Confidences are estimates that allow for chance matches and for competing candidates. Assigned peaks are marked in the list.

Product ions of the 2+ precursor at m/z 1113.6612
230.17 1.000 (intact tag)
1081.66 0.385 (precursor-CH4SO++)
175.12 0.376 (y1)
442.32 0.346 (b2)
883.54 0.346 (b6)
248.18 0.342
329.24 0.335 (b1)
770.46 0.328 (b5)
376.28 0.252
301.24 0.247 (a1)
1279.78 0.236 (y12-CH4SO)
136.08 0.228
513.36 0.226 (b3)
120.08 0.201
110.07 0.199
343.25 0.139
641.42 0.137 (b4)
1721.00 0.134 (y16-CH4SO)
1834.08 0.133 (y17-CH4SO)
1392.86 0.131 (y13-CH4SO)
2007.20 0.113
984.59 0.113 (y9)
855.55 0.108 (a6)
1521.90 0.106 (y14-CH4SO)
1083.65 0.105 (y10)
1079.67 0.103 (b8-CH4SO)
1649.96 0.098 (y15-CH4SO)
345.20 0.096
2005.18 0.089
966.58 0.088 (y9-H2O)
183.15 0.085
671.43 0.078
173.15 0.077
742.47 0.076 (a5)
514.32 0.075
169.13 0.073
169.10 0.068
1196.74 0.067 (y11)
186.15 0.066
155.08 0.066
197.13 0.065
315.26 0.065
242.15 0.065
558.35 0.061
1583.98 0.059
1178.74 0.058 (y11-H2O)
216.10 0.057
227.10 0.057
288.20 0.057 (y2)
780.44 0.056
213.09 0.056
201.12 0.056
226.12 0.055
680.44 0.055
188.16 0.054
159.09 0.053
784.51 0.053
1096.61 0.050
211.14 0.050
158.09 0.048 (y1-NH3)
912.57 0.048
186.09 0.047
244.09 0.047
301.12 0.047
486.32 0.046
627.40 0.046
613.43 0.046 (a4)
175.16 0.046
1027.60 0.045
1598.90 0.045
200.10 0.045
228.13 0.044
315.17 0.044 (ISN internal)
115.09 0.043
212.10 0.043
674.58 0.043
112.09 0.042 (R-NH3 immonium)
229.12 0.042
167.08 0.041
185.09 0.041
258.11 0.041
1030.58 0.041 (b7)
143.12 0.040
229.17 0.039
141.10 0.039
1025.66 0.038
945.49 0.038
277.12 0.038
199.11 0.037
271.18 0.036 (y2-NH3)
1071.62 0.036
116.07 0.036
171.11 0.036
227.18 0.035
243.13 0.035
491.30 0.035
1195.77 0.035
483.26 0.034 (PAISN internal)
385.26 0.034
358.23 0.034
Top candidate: [+229.1629]-VLAQEIM[+15.9949]IVTPAISNLIR
ID confidence: high, 99%
Competing matches: -
PTMs: a TMT 6/10/11-plex tag on the N-terminus and oxidation on M7
Calculated mass: 2225.3020 Da
Precursor mass error: +2.6 ppm
Share of listed intensity explained: 55%
Bonds covered: 11 of 17
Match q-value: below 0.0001
Observed mass: 2225.308 Da

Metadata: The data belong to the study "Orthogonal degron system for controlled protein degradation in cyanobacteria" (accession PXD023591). Organism of origin: Synechococcus elongatus PCC 7942 = FACHB-805. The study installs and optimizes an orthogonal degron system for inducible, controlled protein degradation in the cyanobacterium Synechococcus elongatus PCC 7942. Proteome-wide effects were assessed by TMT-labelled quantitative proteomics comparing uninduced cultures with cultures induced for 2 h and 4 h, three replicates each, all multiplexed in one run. Recorded for this sample: strain: PCC 7942; method: TMT labelling, nanoLC-MS/MS Q Exactive HF-X, HCD DDA; mixed conditions: uninduced, 2 h induced, 4 h induced degron system (3 replicates each). Proteins were proteolysed with trypsin.